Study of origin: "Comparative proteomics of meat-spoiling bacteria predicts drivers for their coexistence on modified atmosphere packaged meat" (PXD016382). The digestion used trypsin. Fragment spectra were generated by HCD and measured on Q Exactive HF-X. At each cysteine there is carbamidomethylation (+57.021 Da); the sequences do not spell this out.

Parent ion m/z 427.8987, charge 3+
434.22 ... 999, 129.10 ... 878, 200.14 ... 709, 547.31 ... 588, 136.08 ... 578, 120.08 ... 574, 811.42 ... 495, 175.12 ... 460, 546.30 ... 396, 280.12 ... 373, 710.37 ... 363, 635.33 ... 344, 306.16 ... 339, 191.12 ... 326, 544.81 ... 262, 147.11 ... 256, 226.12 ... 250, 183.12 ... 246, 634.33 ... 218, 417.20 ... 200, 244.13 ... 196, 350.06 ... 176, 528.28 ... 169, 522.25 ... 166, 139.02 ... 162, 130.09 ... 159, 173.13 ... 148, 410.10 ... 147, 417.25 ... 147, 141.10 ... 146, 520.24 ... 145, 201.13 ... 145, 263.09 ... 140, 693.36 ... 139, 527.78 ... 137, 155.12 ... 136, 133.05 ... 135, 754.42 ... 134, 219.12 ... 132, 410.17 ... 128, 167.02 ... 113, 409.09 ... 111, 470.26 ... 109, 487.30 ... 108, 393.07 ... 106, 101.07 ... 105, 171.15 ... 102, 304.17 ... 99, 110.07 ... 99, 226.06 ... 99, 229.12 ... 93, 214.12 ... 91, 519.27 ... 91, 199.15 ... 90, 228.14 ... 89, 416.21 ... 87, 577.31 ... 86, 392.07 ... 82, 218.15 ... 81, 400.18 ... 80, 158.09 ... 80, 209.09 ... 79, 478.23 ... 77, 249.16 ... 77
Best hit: NIDKTYIQMR
Conf.: very high, 99%
Chemical formula: C55H92N16O17S; Precursor mass error: +15.2 ppm; Bonds covered: 8 of 9; Neutral mass: 1280.674 Da; Order not shown by the fragments: N1-I2
Peak annotations: {"101.07": "imm. Q", "136.08": "imm. Y", "158.09": "y1-NH3", "175.12": "y1", "200.14": "a2", "228.14": "b2", "306.16": "y2", "416.21": "y3-H2O", "417.20": "y3-NH3", "434.22": "y3", "470.26": "y7²⁺", "527.78": "y8²⁺", "547.31": "y4", "710.37": "y5", "811.42": "y6"}